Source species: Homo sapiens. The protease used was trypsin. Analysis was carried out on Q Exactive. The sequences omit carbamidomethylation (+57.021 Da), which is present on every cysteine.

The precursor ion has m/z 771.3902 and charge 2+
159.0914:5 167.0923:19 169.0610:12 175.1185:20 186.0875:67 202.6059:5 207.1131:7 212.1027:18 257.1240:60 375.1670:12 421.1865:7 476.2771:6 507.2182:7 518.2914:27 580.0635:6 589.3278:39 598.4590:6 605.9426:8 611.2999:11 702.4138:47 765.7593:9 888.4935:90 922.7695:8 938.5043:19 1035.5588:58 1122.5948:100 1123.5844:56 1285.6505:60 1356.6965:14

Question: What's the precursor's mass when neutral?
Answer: Result 1540.766 Da; calc: (m/z − 1.00728) × 2.

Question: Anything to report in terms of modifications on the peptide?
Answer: No modifications to list.

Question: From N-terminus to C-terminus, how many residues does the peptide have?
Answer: Its length is 13 residues.

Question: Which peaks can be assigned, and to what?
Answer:
175.1185 → y1 +R
518.2914 → y4 +TIE
589.3278 → y5 +A
702.4138 → y6 +L
888.4935 → y7 +W
1035.5588 → y8 +F
1122.5948 → y9 +S
1285.6505 → y10 +Y
1356.6965 → y11 +A
186.0875 → b2 +AN
257.1240 → b3 +A
507.2182 → b5 +YS
169.0610 → b2-NH3
421.1865 → SFW internal
159.0914 → imm W

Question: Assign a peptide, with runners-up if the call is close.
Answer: ANAYSFWLATIER [99%]

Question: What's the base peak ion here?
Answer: mz=1122.5948; ion=y9; description=the last 9 residues (SFWLATIER), charge 1+